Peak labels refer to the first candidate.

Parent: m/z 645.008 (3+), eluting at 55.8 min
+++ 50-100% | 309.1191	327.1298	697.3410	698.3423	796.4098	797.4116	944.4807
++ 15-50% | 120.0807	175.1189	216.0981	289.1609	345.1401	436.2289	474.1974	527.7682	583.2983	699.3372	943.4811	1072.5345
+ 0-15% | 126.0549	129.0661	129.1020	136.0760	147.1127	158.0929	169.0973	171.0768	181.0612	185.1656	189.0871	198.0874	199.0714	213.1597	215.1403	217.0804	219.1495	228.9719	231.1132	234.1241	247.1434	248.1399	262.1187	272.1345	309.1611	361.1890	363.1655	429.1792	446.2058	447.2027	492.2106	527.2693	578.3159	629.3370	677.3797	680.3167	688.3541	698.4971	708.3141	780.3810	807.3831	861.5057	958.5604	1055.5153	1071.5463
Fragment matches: 147.1127 [y1 +K] | 578.3159 [y5] | 677.3797 [y6 +V] | 861.5057 [y8 +AL] | 958.5604 [y9 +P] | 129.1020 [y1-H2O] | 361.1890 [a3] | 120.0807 [imm F]
Top candidate: MKENFPDLPALVTTTQK
Confidence: 90%
Not ruled out: none close
Modified residues: none | Cleavages seen: 5 of 16 | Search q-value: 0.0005 | Order not fixed by the main ion series: M1-L8, A10-L11, T13-Q16

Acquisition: Sample details: organism: Metallosphaera javensis; material: whole cells; treatment: none (host monoculture). Protease: trypsin. Spectra from Orbitrap Exploris 480, fragmentation method HCD.